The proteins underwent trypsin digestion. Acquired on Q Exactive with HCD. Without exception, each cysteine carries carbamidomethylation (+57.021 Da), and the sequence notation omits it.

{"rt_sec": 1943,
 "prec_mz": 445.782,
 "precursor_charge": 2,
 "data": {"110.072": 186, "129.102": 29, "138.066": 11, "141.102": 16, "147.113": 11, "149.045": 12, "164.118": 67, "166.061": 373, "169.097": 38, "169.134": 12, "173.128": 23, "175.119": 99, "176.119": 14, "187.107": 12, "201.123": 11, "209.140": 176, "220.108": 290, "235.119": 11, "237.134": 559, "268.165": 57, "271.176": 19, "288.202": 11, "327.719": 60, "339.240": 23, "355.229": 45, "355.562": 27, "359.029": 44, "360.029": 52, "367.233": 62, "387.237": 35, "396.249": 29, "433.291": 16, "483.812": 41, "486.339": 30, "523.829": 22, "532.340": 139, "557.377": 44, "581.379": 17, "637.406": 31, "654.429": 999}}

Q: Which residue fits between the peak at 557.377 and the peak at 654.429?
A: The gap equals 97.052 and corresponds to proline (P), which has a residue mass of 97.053.

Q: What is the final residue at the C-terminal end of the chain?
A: It is arginine (R).

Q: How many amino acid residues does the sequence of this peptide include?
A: Residues: 8.

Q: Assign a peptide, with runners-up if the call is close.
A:
#1 VHPAVVIR (secure)

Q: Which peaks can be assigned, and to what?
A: 110.07: immonium H; 141.10: int(PA-CO); 169.10: int(PA); 175.12: y1; 209.14: a2; 235.12: int(HP); 237.13: b2; 268.17: int(PAV); 271.18: y2-NH3; 288.20: y2; 327.72: y6++; 367.23: int(PAVV); 396.25: y7++; 486.34: y4; 557.38: y5; 637.41: y6-NH3; 654.43: y6